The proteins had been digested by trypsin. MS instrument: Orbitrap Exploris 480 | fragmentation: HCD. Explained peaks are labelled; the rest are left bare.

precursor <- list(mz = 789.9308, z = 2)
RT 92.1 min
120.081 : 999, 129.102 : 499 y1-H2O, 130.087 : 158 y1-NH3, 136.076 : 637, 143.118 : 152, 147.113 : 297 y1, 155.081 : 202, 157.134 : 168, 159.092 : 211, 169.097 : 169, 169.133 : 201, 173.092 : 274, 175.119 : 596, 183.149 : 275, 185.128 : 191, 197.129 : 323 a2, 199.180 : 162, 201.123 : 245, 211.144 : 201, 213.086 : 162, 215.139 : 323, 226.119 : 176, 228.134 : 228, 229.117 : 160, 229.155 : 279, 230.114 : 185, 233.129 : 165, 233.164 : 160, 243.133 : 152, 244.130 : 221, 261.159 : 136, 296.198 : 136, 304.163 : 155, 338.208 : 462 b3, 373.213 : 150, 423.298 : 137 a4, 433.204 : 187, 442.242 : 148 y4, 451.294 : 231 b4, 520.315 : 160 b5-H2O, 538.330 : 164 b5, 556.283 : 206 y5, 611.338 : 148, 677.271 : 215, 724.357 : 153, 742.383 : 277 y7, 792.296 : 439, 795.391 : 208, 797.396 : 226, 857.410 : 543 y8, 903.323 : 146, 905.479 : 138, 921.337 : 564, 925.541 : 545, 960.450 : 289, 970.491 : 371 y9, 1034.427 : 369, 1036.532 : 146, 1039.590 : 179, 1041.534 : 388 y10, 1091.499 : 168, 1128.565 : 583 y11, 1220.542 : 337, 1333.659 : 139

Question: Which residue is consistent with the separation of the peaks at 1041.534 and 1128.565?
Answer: The distance between the peaks is 87.031, which fits the residue mass of serine (S), 87.032.

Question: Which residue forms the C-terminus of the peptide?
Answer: K, lysine.

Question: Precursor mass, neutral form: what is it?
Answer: 1577.847 Da, obtained as 2 × (m/z − 1.00728).

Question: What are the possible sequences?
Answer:
1) (pyro)-QLLLSAIDSVNHASK	99%

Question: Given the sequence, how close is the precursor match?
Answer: +3.6 ppm, based on a calculated m/z of 789.9279.